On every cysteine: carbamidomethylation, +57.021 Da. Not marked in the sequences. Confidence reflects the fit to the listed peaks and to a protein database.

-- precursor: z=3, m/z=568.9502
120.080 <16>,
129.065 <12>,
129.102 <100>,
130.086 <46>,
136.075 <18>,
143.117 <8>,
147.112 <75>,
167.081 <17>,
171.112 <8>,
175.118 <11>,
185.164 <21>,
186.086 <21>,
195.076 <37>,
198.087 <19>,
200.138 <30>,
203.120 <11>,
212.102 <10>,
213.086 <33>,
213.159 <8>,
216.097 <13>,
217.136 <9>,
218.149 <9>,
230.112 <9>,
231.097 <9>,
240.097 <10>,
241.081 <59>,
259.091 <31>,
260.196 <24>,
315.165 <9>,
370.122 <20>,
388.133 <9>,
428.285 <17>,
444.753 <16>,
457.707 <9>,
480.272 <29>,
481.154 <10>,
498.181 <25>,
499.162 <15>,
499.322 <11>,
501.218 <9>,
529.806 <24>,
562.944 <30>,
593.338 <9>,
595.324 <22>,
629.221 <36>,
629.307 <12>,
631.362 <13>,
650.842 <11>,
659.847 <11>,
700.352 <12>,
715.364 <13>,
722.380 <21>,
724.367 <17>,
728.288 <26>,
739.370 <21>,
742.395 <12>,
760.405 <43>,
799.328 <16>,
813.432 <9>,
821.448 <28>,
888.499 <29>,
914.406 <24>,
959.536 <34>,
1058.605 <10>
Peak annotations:
y_1-H2O: 129.10
y_1-NH3: 130.09
int VA-CO: 143.12
y_1: 147.11
int VA: 171.11
int AK: 200.14
a_2: 230.11
int EE-CO: 231.10
b_2-H2O: 240.10
b_2-NH3: 241.08
int EE: 259.09
y_2: 260.20
b_3-NH3: 370.12
int EEE: 388.13
y_7²⁺: 444.75
y_8²⁺: 480.27
b_4-H2O: 498.18
b_4-NH3: 499.16
int EEEL: 501.22
y_9²⁺: 529.81
parent-H2O³⁺: 562.94
y_10²⁺: 595.32
b_5-H2O: 629.22
y_5: 631.36
y_11-H2O²⁺: 650.84
y_11²⁺: 659.85
y_12-H2O²⁺: 715.36
y_12²⁺: 724.37
b_6-H2O: 728.29
y_6-H2O: 742.40
y_6: 760.41
b_7-H2O: 799.33
y_7: 888.50
y_8: 959.54
y_9: 1058.61
Match: QEEEMVAKEEELIK
Probability correct: 99%
Not ruled out: none close
Modifications: none
Monoisotopic mass: 1703.8288 Da
Bond coverage: 10 of 13
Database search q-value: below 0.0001
Protein's organism: Sparus aurata
Observed mass: 1703.829 Da
Order not shown by the fragments: Q1-E2, E10-L12

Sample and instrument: Biological source: Sparus aurata. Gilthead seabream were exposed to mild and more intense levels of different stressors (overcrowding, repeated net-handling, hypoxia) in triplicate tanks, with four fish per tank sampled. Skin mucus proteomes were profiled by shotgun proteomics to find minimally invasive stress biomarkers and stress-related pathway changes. Sample conditions: material: skin mucus; treatment: hypoxia. The digestion used trypsin. What were the spectra measured on? Q Exactive.